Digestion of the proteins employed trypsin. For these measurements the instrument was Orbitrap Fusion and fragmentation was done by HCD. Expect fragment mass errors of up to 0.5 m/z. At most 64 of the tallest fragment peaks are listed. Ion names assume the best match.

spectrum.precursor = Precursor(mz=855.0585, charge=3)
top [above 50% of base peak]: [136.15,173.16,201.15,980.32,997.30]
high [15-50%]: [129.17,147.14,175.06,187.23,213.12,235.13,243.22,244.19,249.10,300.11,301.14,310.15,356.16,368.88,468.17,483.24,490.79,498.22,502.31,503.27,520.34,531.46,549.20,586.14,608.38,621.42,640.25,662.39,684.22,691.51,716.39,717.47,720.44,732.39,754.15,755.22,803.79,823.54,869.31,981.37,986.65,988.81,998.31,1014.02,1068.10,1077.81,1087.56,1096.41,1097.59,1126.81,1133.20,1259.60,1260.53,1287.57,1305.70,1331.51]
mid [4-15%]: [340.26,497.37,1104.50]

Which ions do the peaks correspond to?
  136.15 Imm-Y
  201.15 b2
  173.16 a2
  997.30 y9
  980.32 y9-NH3
  1096.41 y10
  869.31 y8
  998.31 y9 M+1
  1097.59 y10 M+1
  640.25 y6
  468.17 y4
  310.15 y2
  981.37 y9-NH3 M+1
  300.11 b3
  1259.60 y11
  1068.10 b21-H2O^2
  147.14 y1
  1087.56 b11-NH3
  483.24 b5-H2O
  754.15 y7
  1287.57 b13-NH3
  608.38 b12-H2O^2
  1104.50 b11

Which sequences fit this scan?
TVVSNPSGNFTEAYVQDNGDGTYK (almost certain, 99%)

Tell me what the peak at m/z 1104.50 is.
It is b11 at m/z 1104.50: the first 11 residues (TVVSNPSGNFT), charge 1+.

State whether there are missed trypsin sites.
No, none.

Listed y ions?
y1, y2, y4, y6, y7, y8, y9, y10 and y11.

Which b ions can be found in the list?
b2, b3 and b11.